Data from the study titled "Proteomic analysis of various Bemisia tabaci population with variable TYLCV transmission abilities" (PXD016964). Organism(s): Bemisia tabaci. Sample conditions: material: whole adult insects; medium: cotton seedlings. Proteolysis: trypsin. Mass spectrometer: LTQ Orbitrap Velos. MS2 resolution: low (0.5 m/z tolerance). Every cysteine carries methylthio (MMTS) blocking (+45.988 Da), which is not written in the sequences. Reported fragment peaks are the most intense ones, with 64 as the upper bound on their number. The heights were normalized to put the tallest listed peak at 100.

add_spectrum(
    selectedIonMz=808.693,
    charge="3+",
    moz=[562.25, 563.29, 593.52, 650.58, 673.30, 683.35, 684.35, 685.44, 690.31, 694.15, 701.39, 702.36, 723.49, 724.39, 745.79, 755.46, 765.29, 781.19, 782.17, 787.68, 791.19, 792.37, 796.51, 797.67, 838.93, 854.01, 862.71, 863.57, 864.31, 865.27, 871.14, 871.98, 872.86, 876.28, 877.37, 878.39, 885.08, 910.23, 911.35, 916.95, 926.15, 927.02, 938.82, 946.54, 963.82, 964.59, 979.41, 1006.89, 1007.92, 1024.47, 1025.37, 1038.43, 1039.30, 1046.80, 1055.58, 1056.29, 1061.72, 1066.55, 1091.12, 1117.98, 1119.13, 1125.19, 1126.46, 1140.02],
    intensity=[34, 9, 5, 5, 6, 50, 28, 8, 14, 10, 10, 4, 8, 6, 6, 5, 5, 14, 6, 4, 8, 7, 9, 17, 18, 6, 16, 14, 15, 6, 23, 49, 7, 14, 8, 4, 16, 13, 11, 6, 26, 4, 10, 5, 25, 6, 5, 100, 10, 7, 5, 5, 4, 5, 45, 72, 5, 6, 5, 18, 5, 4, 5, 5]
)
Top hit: MNEYYYNFNFQNIPEYFK (firm)
Mods: none | Elemental formula: C116H150N24O32S | Monoisotopic mass: 2423.0569 Da | Explained intensity: 20% | Bond coverage: 7 of 17 | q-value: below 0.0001 | Source protein: Vitellogenin-like protein (A0A7S5HG57) | Location: 1305-1322 | Neutral mass: 2423.057 Da | Order not shown by the fragments: M1-Y5, N7-N9, P14-K18
Annotation:
| m/z | ion |
|---|---|
| 683.35 | y(5) |
| 796.51 | y(6) |
| 910.23 | y(7) |
| 1038.43 | y(8) |
| 593.52 | y(9)^2 |
| 781.19 | y(12)^2 |
| 701.39 | b(5) |
| 864.31 | b(6) |
| 694.15 | b(10)^2 |
| 862.71 | y(13)^2 or b(13)-H2O^2 |
| 684.35 | y(5) isotope |
| 702.36 | b(5) isotope |
| 865.27 | b(6) isotope |